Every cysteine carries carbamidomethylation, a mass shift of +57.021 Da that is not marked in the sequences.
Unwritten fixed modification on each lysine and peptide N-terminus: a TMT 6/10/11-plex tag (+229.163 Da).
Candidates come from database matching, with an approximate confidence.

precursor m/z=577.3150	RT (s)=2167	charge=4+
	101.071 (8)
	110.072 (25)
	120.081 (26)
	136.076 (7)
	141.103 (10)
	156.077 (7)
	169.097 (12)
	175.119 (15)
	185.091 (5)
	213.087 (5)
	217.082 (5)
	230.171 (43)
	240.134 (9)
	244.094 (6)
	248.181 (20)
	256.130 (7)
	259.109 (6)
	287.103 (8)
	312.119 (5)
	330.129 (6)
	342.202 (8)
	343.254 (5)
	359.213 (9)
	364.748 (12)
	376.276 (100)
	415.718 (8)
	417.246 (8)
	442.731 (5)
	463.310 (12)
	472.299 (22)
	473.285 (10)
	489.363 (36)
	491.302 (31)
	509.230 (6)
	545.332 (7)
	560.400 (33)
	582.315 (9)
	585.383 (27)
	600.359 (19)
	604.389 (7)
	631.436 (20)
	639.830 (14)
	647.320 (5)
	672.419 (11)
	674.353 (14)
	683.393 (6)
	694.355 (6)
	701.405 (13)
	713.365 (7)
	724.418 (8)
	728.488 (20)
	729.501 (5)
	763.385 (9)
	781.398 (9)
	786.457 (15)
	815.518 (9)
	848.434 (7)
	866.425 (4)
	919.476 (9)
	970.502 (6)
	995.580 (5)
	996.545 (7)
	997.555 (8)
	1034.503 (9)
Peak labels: 101.071 [Imm-Q] | 230.171 [whole tag] | 240.134 [internal-PAA] | 256.130 [internal-SPA] | 359.213 [b1] | 364.748 [y5++] | 376.276 [y1] | 472.299 [b2] | 489.363 [y2] | 560.400 [y3] | 600.359 [b3] | 631.436 [y4] | 683.393 [b4-H2O] | 701.405 [b4] | 728.488 [y5] | 815.518 [y6] | 848.434 [b5] | 919.476 [b6] | 970.502 [b7-CH4SO] | 1034.503 [b7]
Call: ELQTM[+15.9949]ADQETVSPAAIK
Assignment confidence: confident, 99%
Calculated mass: 2305.2241 Da | Share of listed intensity explained: 48% | Backbone bonds with an ion: 13 of 16 | Protein: Pyrroline-5-carboxylate reductase (Pycr1, A0ABK0LMJ1) | Location: 341-357 | Protein's organism: Rattus norvegicus

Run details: The sample analysed here came from Rattus norvegicus. Sample conditions: material: adenohypophysis; multiplexed conditions: negative control and GnRH (gonadorelin) treated. Protein cleavage by trypsin. Fragmentation: HCD; instrument: Q Exactive HF.